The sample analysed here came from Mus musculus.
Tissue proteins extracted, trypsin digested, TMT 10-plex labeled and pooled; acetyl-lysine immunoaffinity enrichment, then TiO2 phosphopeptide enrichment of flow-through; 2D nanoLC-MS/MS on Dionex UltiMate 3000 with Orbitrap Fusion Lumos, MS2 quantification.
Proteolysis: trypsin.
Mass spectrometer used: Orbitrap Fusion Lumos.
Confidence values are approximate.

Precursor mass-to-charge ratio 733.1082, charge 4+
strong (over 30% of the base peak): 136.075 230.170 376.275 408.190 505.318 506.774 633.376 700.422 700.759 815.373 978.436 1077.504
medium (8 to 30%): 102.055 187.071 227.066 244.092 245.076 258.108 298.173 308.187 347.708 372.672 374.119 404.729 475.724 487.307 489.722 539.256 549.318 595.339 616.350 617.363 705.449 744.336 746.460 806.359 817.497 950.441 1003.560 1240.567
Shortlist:
1. (tmt)-HIDC(mmts)AYVYQNESEVGEAIQEK(tmt), firm, 98%
Chemical formula: C121[13C]8H199N29[15N]2O42S2
Monoisotopic mass: 2928.4039 Da
Precursor mass error: -0.1 ppm
Backbone bonds with an ion: 13 of 20
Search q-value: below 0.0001
Protein: aldose reductase (Akr1b10, Q8BIV6)
Position in protein: 42-62
Neutral mass: 2928.404 Da
What each peak is:
y3: 633.376
b6: 978.436
y2: 505.318
y1: 376.275
b7: 1077.504
b5: 815.373
imm. Y: 136.075
intact tag: 230.170
b5++: 408.190
y4: 746.460
b6++: 489.722
y7: 1003.560
b8: 1240.567
b4++: 372.672
y3-H2O++: 308.187
b3: 595.339
y5: 817.497
a6: 950.441
b11++: 806.359
QE internal: 258.108
b7++: 539.256
GE internal: 187.071
b4: 744.336
b3++: 298.173
imm. E: 102.055
y2-H2O: 487.307
NE internal: 244.092